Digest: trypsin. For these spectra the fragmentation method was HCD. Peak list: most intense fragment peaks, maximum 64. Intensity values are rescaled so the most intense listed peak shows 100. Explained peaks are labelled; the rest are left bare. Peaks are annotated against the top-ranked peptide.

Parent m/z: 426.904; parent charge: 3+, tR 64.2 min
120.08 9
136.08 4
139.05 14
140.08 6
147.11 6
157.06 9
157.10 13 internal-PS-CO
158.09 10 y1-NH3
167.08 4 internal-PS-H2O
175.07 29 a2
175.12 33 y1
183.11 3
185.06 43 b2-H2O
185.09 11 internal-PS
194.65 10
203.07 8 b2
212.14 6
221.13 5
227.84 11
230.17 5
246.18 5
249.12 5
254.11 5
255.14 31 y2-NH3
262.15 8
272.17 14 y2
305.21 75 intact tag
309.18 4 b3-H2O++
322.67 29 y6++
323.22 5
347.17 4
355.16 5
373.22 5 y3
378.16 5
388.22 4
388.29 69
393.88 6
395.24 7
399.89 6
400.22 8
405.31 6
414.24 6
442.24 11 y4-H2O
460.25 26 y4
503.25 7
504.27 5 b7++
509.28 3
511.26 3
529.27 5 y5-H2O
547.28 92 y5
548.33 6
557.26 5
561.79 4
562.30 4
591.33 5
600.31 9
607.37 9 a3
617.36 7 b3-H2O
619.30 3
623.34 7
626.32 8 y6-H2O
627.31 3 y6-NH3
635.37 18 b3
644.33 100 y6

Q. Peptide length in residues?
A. Peptide length = 9 residues.

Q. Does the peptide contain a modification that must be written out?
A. Yes. To report: a TMTpro tag on K3.

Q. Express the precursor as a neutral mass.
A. That works out to 1277.690 Da: (m/z − 1.00728) × 3.

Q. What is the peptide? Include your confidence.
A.
- DSK[TMTpro]PSSTPR [99%]

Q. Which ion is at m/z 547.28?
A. At m/z 547.28: y5, corresponding to the last 5 residues (SSTPR), charge 1+.